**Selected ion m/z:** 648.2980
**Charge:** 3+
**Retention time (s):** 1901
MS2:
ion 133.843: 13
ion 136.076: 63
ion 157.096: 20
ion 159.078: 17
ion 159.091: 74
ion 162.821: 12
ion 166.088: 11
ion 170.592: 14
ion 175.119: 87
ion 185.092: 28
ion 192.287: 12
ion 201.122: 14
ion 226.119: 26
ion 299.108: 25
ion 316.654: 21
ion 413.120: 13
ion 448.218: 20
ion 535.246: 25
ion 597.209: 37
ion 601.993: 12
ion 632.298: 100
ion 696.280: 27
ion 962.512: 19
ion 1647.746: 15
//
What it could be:
1. PSC(+57.02)HDVITGGWTPSSADR - probable, 90%
PTMs: carbamidomethylation on C3
Calculated mass: 1941.8639 Da
Error: +4.2 ppm
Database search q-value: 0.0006
Measured neutral mass: 1941.872 Da
Residues whose order the peaks leave open: P1-S2, C3-D5, I7-T12, S15-D17
Ion assignments: 157.096 [a2] | 159.091 [immonium W] | 175.119 [y1] | 185.092 [b2] | 299.108 [b5++] | 316.654 [y6++] | 448.218 [y4] | 535.246 [y5] | 597.209 [b5] | 632.298 [y6] | 696.280 [b6]

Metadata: The sample was digested using trypsin. The peptide ions were fragmented by HCD.